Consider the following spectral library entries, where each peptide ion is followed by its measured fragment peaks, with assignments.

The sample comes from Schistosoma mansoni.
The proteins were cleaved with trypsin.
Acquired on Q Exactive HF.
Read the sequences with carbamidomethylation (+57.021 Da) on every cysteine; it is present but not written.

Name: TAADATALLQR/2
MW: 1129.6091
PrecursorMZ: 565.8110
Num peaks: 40
84.0442 4 imm. Q-NH3
84.0809 9
86.0969 22 imm. L/I
110.0714 4
120.0807 7
129.1022 8
130.0860 4
136.0753 5
145.0969 66 a2
147.1121 5
171.1129 4
173.0916 59 b2
173.1284 5
175.1186 17 y1
187.0709 5 int(AD)
199.1072 5
201.1229 25
226.1179 4 b3-H2O
229.1179 5
244.1283 8 b3
258.1079 7 int(AAD)
270.1082 5
286.1506 4 y2-NH3
303.1772 7 y2
341.1456 8 b4-H2O
359.1549 7 b4
412.1831 5 b5-H2O
416.2605 13 y3
529.3443 18 y4
600.3812 34 y5
601.3190 7
626.3613 6
701.3224 3
701.4290 68 y6
702.3693 4
772.4662 66 y7
801.4309 4
887.4929 75 y8
940.5229 8 y9-H2O
958.5297 100 y9
Certainty: 99%

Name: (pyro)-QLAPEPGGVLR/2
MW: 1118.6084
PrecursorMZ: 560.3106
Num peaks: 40
80.4843 3
84.0812 7
86.0967 50 imm. L/I
88.9778 3
110.0714 3
120.0806 18
129.1016 10
136.0754 10
141.1021 3 int(AP-CO)
143.1172 3
147.1121 3
169.0964 2 int(AP)
175.1186 7 y1
197.1279 3 a2
197.9729 14
199.1073 17 int(PE-CO)
227.1023 21 int(PE)
229.1169 3
266.1492 3
299.6859 3 y6^2
349.9084 3
397.4243 3
397.4677 15
397.4920 4
437.8766 3
443.4022 3
492.1526 2
501.3146 9 y5
593.5922 2
596.6425 3
598.3661 100 y6
645.0188 3
709.3894 9 y7-H2O
727.4077 4 y7
745.0150 3
824.4652 5 y8
896.7462 3
908.4337 4
1021.1924 3
1089.2787 4
Certainty: 99%

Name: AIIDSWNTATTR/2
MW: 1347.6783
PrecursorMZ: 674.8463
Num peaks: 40
99.7373 5
110.0711 4
120.0802 5
126.0549 5
128.1066 5
130.0864 6
136.0749 8
138.0547 7
144.0648 4
147.1127 6
157.1334 53 a2
175.1185 23 y1
183.1127 4
185.1281 32 b2
186.0759 7
197.8502 35
199.1803 6
201.1230 7 int(ID-CO)
228.1340 4
229.1175 5 int(ID)
257.1962 9
377.2144 6 y3
392.8051 4
402.4283 6
402.4548 8
414.7915 4
448.2496 5 y4
454.9816 4
549.2997 9 y5
663.3401 35 y6
709.3510 5
777.9923 5
828.2059 7
849.4225 34 y7
936.4489 81 y8
963.4740 7
1033.4553 10
1051.4766 100 y9
1163.6104 8
1164.5593 68 y10
Certainty: 99%